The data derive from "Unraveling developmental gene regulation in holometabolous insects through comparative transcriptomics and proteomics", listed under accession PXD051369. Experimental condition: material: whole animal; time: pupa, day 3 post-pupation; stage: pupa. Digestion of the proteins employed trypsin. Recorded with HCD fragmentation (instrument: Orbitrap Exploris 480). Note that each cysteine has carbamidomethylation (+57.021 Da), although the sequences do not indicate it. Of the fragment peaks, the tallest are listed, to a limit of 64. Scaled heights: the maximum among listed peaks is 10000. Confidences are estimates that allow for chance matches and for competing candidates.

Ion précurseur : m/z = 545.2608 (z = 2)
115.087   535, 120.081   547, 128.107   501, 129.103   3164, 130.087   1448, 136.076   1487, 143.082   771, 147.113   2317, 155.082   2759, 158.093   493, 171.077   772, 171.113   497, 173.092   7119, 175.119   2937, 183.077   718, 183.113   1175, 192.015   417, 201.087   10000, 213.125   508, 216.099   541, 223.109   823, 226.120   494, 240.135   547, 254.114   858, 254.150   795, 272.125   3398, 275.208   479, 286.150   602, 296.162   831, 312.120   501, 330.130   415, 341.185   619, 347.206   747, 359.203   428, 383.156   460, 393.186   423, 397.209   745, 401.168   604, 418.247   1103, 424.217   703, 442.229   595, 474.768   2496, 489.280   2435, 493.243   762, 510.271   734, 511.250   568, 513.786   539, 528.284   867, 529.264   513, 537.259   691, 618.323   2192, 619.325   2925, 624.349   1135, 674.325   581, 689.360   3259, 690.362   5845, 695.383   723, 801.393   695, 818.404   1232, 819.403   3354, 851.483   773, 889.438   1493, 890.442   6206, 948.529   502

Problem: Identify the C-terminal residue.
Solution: The residue is arginine (R).

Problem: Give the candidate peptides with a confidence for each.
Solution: AEAEAEAATAR (prob. 99%)

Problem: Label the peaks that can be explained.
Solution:
115.087	AA-28 internal
143.082	AA internal
158.093	y1-17
173.092	a2
175.119	y1
183.077	b2-18
201.087	b2
254.114	b3-18
272.125	b3
312.120	EAE-18 internal
330.130	EAE internal
347.206	y3
383.156	b4-18
401.168	b4
418.247	y4
489.280	y5
618.323	y6
689.360	y7
818.404	y8
889.438	y9

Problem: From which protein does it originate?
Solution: Hamartin (A0A8R2M171), residues 757 to 767.

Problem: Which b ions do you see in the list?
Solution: b2, b3 and b4.